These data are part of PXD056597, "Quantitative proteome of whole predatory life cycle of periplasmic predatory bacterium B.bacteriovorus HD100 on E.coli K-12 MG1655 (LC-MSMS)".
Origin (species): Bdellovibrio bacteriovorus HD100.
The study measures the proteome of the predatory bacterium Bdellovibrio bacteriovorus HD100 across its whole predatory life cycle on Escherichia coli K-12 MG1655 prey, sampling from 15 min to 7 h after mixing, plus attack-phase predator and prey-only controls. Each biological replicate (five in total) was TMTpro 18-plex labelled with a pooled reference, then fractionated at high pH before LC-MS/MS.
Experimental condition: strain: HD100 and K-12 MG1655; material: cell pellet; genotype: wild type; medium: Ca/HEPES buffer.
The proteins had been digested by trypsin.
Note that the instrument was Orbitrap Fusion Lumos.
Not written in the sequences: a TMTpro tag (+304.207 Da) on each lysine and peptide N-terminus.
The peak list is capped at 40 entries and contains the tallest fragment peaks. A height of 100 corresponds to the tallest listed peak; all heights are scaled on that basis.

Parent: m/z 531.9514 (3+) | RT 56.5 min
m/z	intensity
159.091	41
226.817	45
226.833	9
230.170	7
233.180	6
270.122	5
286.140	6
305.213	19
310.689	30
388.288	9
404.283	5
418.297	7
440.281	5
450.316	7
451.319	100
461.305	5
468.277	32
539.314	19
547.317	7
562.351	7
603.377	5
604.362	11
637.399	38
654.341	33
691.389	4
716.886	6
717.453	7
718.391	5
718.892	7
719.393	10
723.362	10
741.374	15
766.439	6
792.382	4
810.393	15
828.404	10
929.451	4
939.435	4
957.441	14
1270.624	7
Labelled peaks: 451.319 y1 | 637.399 y2 | 766.439 y3 | 468.277 b1 | 539.314 b2 | 654.341 b3 | 741.374 b4 | 828.404 b5 | 957.441 b6 | 310.689 y2-NH3^2 | 723.362 b4-H2O | 810.393 b5-H2O | 939.435 b6-H2O | 440.281 a1 | 929.451 a6 | 159.091 imm W | 305.213 tag ion
Call: YADSSEWK, probability 0.99
PTMs: only the fixed ones | Elemental formula: C60[13C]14H110N12[15N]4O22 | Monoisotopic mass: 1592.8332 Da | Precursor error: -0.5 ppm | Intensity explained: 67% | Organism: Bdellovibrio bacteriovorus | Neutral mass: 1592.832 Da | Order taken from the database: none